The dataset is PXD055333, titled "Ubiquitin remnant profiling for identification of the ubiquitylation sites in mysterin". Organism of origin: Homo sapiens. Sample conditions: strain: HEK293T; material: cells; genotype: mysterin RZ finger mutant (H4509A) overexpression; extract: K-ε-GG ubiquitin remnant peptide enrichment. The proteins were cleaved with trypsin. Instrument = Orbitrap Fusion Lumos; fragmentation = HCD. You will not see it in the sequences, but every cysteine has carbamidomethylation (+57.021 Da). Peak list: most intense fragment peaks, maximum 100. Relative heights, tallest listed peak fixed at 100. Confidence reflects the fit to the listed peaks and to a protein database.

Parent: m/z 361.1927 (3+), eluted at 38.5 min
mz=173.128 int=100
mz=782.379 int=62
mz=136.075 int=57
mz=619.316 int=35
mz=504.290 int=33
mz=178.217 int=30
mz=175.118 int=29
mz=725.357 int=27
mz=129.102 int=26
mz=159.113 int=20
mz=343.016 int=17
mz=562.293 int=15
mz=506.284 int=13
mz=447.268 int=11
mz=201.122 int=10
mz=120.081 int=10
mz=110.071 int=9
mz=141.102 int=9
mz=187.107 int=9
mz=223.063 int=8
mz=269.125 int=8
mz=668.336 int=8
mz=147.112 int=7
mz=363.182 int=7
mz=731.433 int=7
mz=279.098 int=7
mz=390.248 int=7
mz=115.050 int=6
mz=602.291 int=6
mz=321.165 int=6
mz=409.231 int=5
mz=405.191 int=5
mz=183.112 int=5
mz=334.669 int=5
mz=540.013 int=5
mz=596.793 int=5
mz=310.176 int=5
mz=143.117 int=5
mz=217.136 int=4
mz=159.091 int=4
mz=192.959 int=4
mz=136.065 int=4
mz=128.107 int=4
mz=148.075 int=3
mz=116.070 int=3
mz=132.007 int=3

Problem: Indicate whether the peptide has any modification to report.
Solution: Yes. To be listed: a diglycine remnant of ubiquitin on K7.

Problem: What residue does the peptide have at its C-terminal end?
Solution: Residue: arginine (R).

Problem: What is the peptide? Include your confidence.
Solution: VSIYDSK(+114.04)R - 99%

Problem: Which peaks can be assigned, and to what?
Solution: y1 = 175.118 | y3 = 504.290 | y4 = 619.316 | y5 = 782.379 | b2 = 187.107 | y4-NH3 = 602.291 | a2 = 159.113 | immonium Y = 136.075

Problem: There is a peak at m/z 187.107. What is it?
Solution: m/z 187.107 is identified as b2, representing the first 2 residues (VS), charge 1+.